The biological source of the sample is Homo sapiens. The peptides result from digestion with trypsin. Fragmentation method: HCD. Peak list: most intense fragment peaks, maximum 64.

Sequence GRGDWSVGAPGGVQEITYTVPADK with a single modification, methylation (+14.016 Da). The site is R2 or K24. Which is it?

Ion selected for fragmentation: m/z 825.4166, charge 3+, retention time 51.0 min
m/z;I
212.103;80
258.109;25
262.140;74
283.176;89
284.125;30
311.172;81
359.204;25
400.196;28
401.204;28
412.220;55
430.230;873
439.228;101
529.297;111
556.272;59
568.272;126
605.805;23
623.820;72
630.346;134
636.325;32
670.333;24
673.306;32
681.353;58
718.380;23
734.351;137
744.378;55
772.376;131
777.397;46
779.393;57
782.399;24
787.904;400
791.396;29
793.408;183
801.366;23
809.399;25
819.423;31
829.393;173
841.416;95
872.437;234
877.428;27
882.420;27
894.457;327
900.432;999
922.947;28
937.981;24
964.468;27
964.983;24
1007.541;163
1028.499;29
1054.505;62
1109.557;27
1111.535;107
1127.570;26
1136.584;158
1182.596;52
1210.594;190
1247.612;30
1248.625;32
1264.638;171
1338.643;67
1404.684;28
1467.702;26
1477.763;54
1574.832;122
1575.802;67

R2 is the modified position, so the peptide reads GR[Methyl]GDWSVGAPGGVQEITYTVPADK. y4 at 430.230, y15^2 at 787.904 and b9 at 900.432: consistent with R2, not with K24.

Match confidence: 99%
Peaks accounted for: 212.103 internal-PGG, 258.109 internal-QE, 262.140 y2, 284.125 internal-PAD, 311.172 internal-PGGV, 400.196 b4, 412.220 y4-H2O, 430.230 y4, 439.228 internal-PGGVQ, 529.297 y5, 556.272 b12^2, 568.272 b5-H2O, 605.805 b13^2, 623.820 y11-H2O^2, 630.346 y6, 673.306 b6, 734.351 b15^2, 744.378 a7, 772.376 b7, 779.393 y15-NH3^2, 787.904 y15^2, 793.408 y7, 819.423 precursor-H2O^3, 829.393 b8, 841.416 b17^2, 872.437 a9, 877.428 y8-NH3, 882.420 b9-H2O, 894.457 y8, 900.432 b9, 922.947 b18^2, 964.468 b19-H2O^2, 1007.541 y9, 1054.505 b11, 1111.535 b12, 1136.584 y10, 1182.596 a13, 1210.594 b13, 1247.612 y11-NH3, 1248.625 y11-NH3 iso1, 1264.638 y11, 1338.643 b14, 1467.702 b15, 1477.763 y14